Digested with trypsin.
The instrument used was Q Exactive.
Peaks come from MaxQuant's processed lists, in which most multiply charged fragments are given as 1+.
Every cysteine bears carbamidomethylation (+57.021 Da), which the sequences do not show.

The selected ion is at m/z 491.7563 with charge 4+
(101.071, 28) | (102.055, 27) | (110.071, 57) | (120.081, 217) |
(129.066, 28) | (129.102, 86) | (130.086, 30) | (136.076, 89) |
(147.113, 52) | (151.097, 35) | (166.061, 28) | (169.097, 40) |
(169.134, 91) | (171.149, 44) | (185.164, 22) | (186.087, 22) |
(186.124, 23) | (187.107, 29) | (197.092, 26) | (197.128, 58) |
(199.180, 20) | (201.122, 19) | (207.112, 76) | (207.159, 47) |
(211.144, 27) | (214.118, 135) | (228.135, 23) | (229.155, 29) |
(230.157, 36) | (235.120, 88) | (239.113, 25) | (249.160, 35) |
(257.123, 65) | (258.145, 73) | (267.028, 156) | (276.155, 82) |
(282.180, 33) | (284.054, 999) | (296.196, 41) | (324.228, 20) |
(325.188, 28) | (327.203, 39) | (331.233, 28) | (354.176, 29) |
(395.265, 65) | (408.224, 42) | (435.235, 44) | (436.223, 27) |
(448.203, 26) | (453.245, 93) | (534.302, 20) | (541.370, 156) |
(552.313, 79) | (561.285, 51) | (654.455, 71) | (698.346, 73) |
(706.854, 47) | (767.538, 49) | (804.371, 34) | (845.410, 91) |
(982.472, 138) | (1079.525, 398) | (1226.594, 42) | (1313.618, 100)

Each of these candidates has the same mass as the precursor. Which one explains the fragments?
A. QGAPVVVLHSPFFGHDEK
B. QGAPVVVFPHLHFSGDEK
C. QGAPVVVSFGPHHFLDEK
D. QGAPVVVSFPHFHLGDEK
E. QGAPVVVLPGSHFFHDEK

D

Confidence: 0.99
Marked peaks: 101.071 = a1 | 102.055 = imm. E | 110.071 = imm. H | 120.081 = imm. F | 129.102 = y1-H2O | 130.086 = y1-NH3 | 147.113 = y1 | 186.087 = b2 | 239.113 = b3-H2O | 257.123 = b3 | 258.145 = y2-H2O | 276.155 = y2 | 296.196 = int PVV | 325.188 = int GAPV | 354.176 = b4 | 395.265 = int PVVV | 435.235 = b5-H2O | 448.203 = y4 | 453.245 = b5 | 534.302 = b6-H2O | 552.313 = b6 | 561.285 = y5 | 698.346 = y6 | 706.854 = y12++ | 845.410 = y7 | 982.472 = y8 | 1079.525 = y9 | 1226.594 = y10 | 1313.618 = y11